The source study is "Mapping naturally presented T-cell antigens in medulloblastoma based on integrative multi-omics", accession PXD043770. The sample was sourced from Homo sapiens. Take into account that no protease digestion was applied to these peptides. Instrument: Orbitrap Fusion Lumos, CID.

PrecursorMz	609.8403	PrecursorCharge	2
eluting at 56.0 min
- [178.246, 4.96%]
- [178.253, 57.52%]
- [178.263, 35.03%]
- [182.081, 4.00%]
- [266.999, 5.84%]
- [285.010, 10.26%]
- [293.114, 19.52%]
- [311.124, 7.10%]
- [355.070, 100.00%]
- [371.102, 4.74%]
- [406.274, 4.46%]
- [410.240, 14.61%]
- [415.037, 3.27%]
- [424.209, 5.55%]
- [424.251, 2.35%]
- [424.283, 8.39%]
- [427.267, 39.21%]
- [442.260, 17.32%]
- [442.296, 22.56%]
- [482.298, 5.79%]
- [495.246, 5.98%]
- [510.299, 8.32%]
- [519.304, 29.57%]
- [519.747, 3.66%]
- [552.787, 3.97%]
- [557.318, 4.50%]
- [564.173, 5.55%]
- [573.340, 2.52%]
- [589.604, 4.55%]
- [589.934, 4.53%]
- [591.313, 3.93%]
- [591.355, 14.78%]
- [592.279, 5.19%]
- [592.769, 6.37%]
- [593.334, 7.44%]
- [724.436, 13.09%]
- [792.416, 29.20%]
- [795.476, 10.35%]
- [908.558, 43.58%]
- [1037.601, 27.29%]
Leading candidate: KIGQPSIALEY
Probability correct: 99%
Mods: none; Precursor mass error: +0.4 ppm; Share of listed intensity explained: 43%; Bond coverage: 5 of 10; Neutral mass: 1217.666 Da; Order not fixed by the main ion series: K1-Q4, P5-I7
Assignments:
182.081 y1
293.114 y2-H2O
311.124 y2
410.240 b4-NH3
424.209 y3
427.267 b4
482.298 int PSIAL
495.246 y4
510.299 b10-H2O 2+
519.304 b10 2+
724.436 b7
792.416 y7
795.476 b8
908.558 b9
1037.601 b10